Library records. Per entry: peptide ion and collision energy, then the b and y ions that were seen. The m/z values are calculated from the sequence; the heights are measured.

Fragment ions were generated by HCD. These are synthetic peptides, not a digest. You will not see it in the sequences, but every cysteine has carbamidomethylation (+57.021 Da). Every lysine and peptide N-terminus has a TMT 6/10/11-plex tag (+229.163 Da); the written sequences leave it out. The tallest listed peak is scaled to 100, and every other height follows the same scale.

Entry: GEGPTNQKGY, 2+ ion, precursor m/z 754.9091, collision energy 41
m/z:287.192 rel_int:45 label:b1+
m/z:416.234 rel_int:100 label:b2+
m/z:473.256 rel_int:69 label:b3+
m/z:570.308 rel_int:10 label:b4+
m/z:596.361 rel_int:61 label:y3+
m/z:635.861 rel_int:25 label:b8++
m/z:671.356 rel_int:39 label:b5+
m/z:724.419 rel_int:30 label:y4+
m/z:785.399 rel_int:82 label:b6+
m/z:838.462 rel_int:40 label:y5+
m/z:913.458 rel_int:64 label:b7+
m/z:939.510 rel_int:16 label:y6+
m/z:1036.562 rel_int:37 label:y7+
m/z:1093.584 rel_int:48 label:y8+
m/z:1222.627 rel_int:17 label:y9+

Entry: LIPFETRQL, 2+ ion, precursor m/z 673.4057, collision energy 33
m/z:260.160 rel_int:4 label:y2+
m/z:343.254 rel_int:89 label:b1+
m/z:416.262 rel_int:2 label:y3+
m/z:456.338 rel_int:100 label:b2+
m/z:502.282 rel_int:2 label:y8++
m/z:517.309 rel_int:46 label:y4+
m/z:543.829 rel_int:34 label:b7++
m/z:607.858 rel_int:21 label:b8++
m/z:700.460 rel_int:9 label:b4+
m/z:829.502 rel_int:37 label:b5+
m/z:890.473 rel_int:78 label:y7+
m/z:930.550 rel_int:4 label:b6+
m/z:1003.557 rel_int:25 label:y8+

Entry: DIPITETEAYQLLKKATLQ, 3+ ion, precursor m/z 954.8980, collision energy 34
m/z:147.076 rel_int:8 label:y1+
m/z:345.197 rel_int:96 label:b1+
m/z:458.281 rel_int:100 label:b2+
m/z:630.426 rel_int:10 label:y7++
m/z:668.418 rel_int:24 label:b4+
m/z:686.968 rel_int:12 label:y8++
m/z:750.997 rel_int:14 label:y9++
m/z:769.466 rel_int:16 label:b5+
m/z:789.503 rel_int:18 label:y5+
m/z:832.529 rel_int:11 label:y10++
m/z:898.508 rel_int:17 label:b6+
m/z:983.093 rel_int:8 label:y13++
m/z:1037.595 rel_int:13 label:b14++
m/z:1098.138 rel_int:11 label:y15++
m/z:1128.599 rel_int:17 label:b8+
m/z:1146.761 rel_int:19 label:y6+
m/z:1199.636 rel_int:18 label:b9+
m/z:1203.206 rel_int:81 label:y17++
m/z:1362.699 rel_int:8 label:b10+
m/z:1372.929 rel_int:10 label:y8+
m/z:1490.758 rel_int:9 label:b11+
m/z:1500.988 rel_int:9 label:y9+

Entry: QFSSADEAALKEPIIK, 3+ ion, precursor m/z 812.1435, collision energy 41
m/z:120.081 rel_int:4 label:Imm-F
m/z:358.229 rel_int:86 label:b1+
m/z:376.276 rel_int:83 label:y1+
m/z:489.360 rel_int:54 label:y2+
m/z:505.297 rel_int:30 label:b2+
m/z:592.329 rel_int:22 label:b3+
m/z:593.402 rel_int:9 label:y6++
m/z:602.444 rel_int:9 label:y3+
m/z:649.944 rel_int:8 label:y7++
m/z:679.361 rel_int:18 label:b4+
m/z:685.463 rel_int:5 label:y8++
m/z:699.497 rel_int:100 label:y4+
m/z:720.981 rel_int:7 label:y9++
m/z:750.398 rel_int:13 label:b5+
m/z:785.503 rel_int:9 label:y10++
m/z:803.946 rel_int:20 label:b11++
m/z:828.539 rel_int:18 label:y5+
m/z:843.016 rel_int:2 label:y11++
m/z:865.425 rel_int:49 label:b6+
m/z:868.467 rel_int:18 label:b12++
m/z:878.535 rel_int:2 label:y12++
m/z:916.993 rel_int:6 label:b13++
m/z:922.051 rel_int:2 label:y13++
m/z:965.567 rel_int:3 label:y14++
m/z:973.535 rel_int:5 label:b14++
m/z:994.468 rel_int:27 label:b7+
m/z:1030.077 rel_int:2 label:b15++
m/z:1039.101 rel_int:4 label:y15++
m/z:1065.505 rel_int:24 label:b8+
m/z:1136.542 rel_int:24 label:b9+
m/z:1185.797 rel_int:5 label:y6+
m/z:1249.626 rel_int:13 label:b10+
m/z:1298.881 rel_int:2 label:y7+
m/z:1369.918 rel_int:1 label:y8+

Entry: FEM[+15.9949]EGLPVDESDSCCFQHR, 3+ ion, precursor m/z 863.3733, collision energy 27
m/z:175.119 rel_int:14 label:y1+
m/z:312.178 rel_int:8 label:y2+
m/z:374.171 rel_int:3 label:y5++
m/z:377.239 rel_int:3 label:b1+
m/z:440.236 rel_int:13 label:y3+
m/z:454.187 rel_int:5 label:y6++
m/z:497.703 rel_int:24 label:y7++
m/z:506.281 rel_int:6 label:b2+
m/z:555.216 rel_int:6 label:y8++
m/z:587.305 rel_int:7 label:y4+
m/z:598.732 rel_int:11 label:y9++
m/z:653.317 rel_int:5 label:b3+
m/z:663.254 rel_int:11 label:y10++
m/z:720.767 rel_int:15 label:y11++
m/z:747.336 rel_int:13 label:y5+
m/z:770.301 rel_int:2 label:y12++
m/z:782.359 rel_int:3 label:b4+
m/z:818.828 rel_int:75 label:y13++
m/z:839.381 rel_int:41 label:b5+
m/z:907.366 rel_int:11 label:y6+
m/z:952.465 rel_int:100 label:b6+
m/z:994.398 rel_int:17 label:y7+
m/z:1109.425 rel_int:11 label:y8+
m/z:1148.586 rel_int:7 label:b8+
m/z:1196.457 rel_int:12 label:y9+
m/z:1263.613 rel_int:5 label:b9+
m/z:1325.500 rel_int:8 label:y10+
m/z:1392.655 rel_int:3 label:b10+
m/z:1440.527 rel_int:13 label:y11+
m/z:1636.648 rel_int:6 label:y13+

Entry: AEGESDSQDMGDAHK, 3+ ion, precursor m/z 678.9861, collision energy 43
m/z:257.171 rel_int:49 label:y2++
m/z:292.690 rel_int:13 label:y3++
m/z:301.207 rel_int:20 label:b1+
m/z:350.203 rel_int:3 label:y4++
m/z:376.276 rel_int:100 label:y1+
m/z:378.714 rel_int:7 label:y5++
m/z:430.250 rel_int:32 label:b2+
m/z:444.234 rel_int:5 label:y6++
m/z:487.271 rel_int:23 label:b3+
m/z:501.747 rel_int:1 label:y7++
m/z:513.335 rel_int:46 label:y2+
m/z:584.372 rel_int:29 label:y3+
m/z:616.314 rel_int:51 label:b4+
m/z:699.399 rel_int:7 label:y4+
m/z:703.346 rel_int:18 label:b5+
m/z:756.420 rel_int:20 label:y5+
m/z:818.373 rel_int:62 label:b6+
m/z:905.405 rel_int:12 label:b7+
m/z:1002.488 rel_int:5 label:y7+
m/z:1033.464 rel_int:4 label:b8+
m/z:1148.490 rel_int:16 label:b9+
m/z:1451.579 rel_int:2 label:b12+

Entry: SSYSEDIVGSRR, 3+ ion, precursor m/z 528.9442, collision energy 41
m/z:166.114 rel_int:2 label:y2++
m/z:175.119 rel_int:53 label:y1+
m/z:209.630 rel_int:2 label:y3++
m/z:238.140 rel_int:5 label:y4++
m/z:287.675 rel_int:14 label:y5++
m/z:317.202 rel_int:10 label:b1+
m/z:331.220 rel_int:1 label:y2+
m/z:344.217 rel_int:61 label:y6++
m/z:401.730 rel_int:10 label:y7++
m/z:404.234 rel_int:22 label:b2+
m/z:466.251 rel_int:2 label:y8++
m/z:475.274 rel_int:20 label:y4+
m/z:509.767 rel_int:4 label:y9++
m/z:567.298 rel_int:33 label:b3+
m/z:574.342 rel_int:14 label:y5+
m/z:591.299 rel_int:2 label:y10++
m/z:634.815 rel_int:3 label:y11++
m/z:654.330 rel_int:27 label:b4+
m/z:687.426 rel_int:6 label:y6+
m/z:705.857 rel_int:5 label:b11++
m/z:783.372 rel_int:18 label:b5+
m/z:802.453 rel_int:3 label:y7+
m/z:898.399 rel_int:100 label:b6+
m/z:1011.483 rel_int:7 label:b7+
m/z:1018.528 rel_int:2 label:y9+
m/z:1110.552 rel_int:2 label:b8+
m/z:1254.605 rel_int:1 label:b10+

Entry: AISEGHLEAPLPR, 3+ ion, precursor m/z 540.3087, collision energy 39
m/z:175.119 rel_int:30 label:y1+
m/z:272.172 rel_int:20 label:y2+
m/z:301.207 rel_int:14 label:b1+
m/z:412.727 rel_int:44 label:b6++
m/z:414.291 rel_int:22 label:b2+
m/z:469.269 rel_int:10 label:b7++
m/z:482.309 rel_int:35 label:y4+
m/z:501.323 rel_int:12 label:b3+
m/z:533.790 rel_int:11 label:b8++
m/z:553.346 rel_int:44 label:y5+
m/z:569.309 rel_int:9 label:b9++
m/z:630.366 rel_int:31 label:b4+
m/z:682.388 rel_int:47 label:y6+
m/z:687.387 rel_int:100 label:b5+
m/z:795.472 rel_int:37 label:y7+
m/z:824.446 rel_int:9 label:b6+

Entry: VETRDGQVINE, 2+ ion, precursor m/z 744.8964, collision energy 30
m/z:148.060 rel_int:5 label:y1+
m/z:262.103 rel_int:44 label:y2+
m/z:375.187 rel_int:17 label:y3+
m/z:415.732 rel_int:56 label:b5++
m/z:474.256 rel_int:6 label:y4+
m/z:508.272 rel_int:25 label:b7++
m/z:557.806 rel_int:59 label:b8++
m/z:559.329 rel_int:17 label:b3+
m/z:614.348 rel_int:100 label:b9++
m/z:659.336 rel_int:10 label:y6+
m/z:671.370 rel_int:91 label:b10++
m/z:830.457 rel_int:32 label:b5+
m/z:930.464 rel_int:12 label:y8+
m/z:1015.537 rel_int:9 label:b7+
m/z:1114.605 rel_int:13 label:b8+
m/z:1227.689 rel_int:11 label:b9+